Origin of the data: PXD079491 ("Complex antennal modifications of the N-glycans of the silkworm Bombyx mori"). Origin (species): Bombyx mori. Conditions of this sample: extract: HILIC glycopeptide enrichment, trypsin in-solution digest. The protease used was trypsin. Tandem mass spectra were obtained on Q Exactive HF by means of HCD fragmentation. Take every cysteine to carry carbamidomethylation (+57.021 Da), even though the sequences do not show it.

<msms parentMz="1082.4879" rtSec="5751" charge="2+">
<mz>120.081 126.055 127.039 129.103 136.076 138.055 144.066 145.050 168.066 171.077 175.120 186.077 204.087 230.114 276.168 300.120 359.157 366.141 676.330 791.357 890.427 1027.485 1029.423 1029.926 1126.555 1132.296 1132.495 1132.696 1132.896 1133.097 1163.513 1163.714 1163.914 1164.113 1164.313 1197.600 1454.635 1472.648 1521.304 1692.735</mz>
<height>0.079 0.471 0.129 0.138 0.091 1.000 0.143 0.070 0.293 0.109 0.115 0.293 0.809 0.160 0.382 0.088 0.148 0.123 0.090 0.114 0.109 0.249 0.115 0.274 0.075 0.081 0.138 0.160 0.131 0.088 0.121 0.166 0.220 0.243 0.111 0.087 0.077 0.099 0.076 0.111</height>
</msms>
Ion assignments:
- y1 +R, 175.120
- y2 +T, 276.168
- y6, 676.330
- y7 +D, 791.357
- y8 +V, 890.427
- y9 +H, 1027.485
- y10 +V, 1126.555
- y11 +A, 1197.600
- y13 +CD, 1472.648
- y15 +GY, 1692.735
- b2 +TQ, 230.114
- b3 +E, 359.157
- y13-18, 1454.635
- immonium Y, 136.076
Match: TQELGYCDAVHVDEVGDTR
Assignment confidence: 0.99
Modifications: only the fixed ones | Monoisotopic mass: 2162.9539 Da | Error: +3.4 ppm | Cleavages seen: 12 of 18 | Peptide ends: one end was not made by the enzyme | Stretches of unproven order: T1-Q2, G5-Y6, C7-D8, E14-D17